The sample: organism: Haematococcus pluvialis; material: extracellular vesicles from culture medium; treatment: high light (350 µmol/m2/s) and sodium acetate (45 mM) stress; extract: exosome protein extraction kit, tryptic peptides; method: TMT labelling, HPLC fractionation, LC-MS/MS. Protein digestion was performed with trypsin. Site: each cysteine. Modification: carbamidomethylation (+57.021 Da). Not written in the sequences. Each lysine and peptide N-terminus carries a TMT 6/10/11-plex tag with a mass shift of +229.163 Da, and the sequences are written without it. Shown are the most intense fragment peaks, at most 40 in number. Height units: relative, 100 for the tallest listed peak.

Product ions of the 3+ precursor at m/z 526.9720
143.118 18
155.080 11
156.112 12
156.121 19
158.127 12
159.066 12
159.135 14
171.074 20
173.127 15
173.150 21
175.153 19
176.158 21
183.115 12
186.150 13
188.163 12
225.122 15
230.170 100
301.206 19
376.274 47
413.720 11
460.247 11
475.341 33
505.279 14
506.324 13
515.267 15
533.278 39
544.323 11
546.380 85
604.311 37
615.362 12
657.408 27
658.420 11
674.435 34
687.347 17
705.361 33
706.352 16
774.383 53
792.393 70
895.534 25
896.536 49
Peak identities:
m/z 376.274: y1
m/z 475.341: y2
m/z 546.380: y3
m/z 674.435: y4
m/z 533.278: b3
m/z 604.311: b4
m/z 705.361: b5
m/z 792.393: b6
m/z 657.408: y4-NH3
m/z 515.267: b3-H2O
m/z 687.347: b5-H2O
m/z 774.383: b6-H2O
m/z 505.279: a3
m/z 230.170: intact tag
Best hit: DTSATSLQAVK, probability 99%
Elemental formula: C62[13C]8H121N15[15N]2O23; Matched intensity: 59%; Bond coverage: 8 of 10; Order taken from the database: D1-S3